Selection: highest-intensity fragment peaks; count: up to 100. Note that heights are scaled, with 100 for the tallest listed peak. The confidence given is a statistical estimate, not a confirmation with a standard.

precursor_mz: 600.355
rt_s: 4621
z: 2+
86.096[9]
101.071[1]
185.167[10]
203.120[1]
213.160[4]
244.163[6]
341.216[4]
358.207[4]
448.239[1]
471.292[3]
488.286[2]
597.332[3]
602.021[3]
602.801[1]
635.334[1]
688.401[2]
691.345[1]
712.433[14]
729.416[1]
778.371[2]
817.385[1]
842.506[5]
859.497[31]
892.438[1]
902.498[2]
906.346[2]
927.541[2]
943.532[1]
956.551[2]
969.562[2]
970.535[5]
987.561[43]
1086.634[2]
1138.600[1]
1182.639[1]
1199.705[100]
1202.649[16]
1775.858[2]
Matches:
#1 IVQFLQLNPK - uncertain
#2 LVQFLQLNPK - uncertain
Precursor neutral mass: 1198.695 Da
Peak annotations, taking the likeliest candidate:
* 244.163 = y2
* 358.207 = y3
* 471.292 = y4
* 712.433 = y6
* 859.497 = y7
* 987.561 = y8
* 1086.634 = y9
* 213.160 = b2
* 341.216 = b3
* 488.286 = b4
* 729.416 = b6
* 842.506 = b7
* 956.551 = b8
* 970.535 = y8-NH3
* 185.167 = a2
* 1199.705 = parent
* 86.096 = immonium L/I
* 101.071 = immonium Q

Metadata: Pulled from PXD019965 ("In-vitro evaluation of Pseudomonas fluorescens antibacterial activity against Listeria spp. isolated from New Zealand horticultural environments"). The sample comes from Pseudomonas fluorescens. Pseudomonas fluorescens isolates from an apple packhouse that inhibit Listeria on solid media were profiled by whole-cell lysate proteomics to compare secretion system proteins, especially the type VI secretion system, among strains. Four strains were analysed. The sample: material: cells; medium: BHI broth; time: 24 h growth; extract: whole-cell lysate, tryptic digest. Peptides were generated by digestion with trypsin. Mass spectrometer: TripleTOF 6600.